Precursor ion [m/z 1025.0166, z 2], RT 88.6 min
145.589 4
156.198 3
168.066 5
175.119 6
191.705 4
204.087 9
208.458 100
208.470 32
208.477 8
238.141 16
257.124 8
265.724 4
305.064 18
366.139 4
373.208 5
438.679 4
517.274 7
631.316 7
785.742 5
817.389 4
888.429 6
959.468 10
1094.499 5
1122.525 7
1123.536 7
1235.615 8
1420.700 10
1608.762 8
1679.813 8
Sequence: GAQIASTGQLYAAWNGGLDR (almost certain)
Chemical formula: C89H137N27O29 | Matched intensity: 31% | Bond coverage: 12 of 19 | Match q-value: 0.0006 | Protein match: Brevican core protein (Bcan, Q61361) | Protein positions: 280-299 | Taxon: Mus musculus | Precursor neutral mass: 2048.019 Da | Order not fixed by the main ion series: G1-Q3, S6-T7, G8-Q9, G16-D19
Fragment matches: y1+ (175.119), b3+ (257.124), int IAST (373.208), y5+ (517.274), y6+ (631.316), y7+ (817.389), y8+ (888.429), y9+ (959.468), y10+ (1122.525), y10+ 13C (1123.536), y11+ (1235.615), y13+ (1420.700), y15+ (1608.762), y16+ (1679.813)

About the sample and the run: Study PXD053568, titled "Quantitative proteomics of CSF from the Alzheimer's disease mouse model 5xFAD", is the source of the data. The biological source of the sample is Mus musculus. The sample: material: cerebrospinal fluid. enzyme=trypsin. The fragmentation method was HCD, and the measurements were made on Q Exactive HF.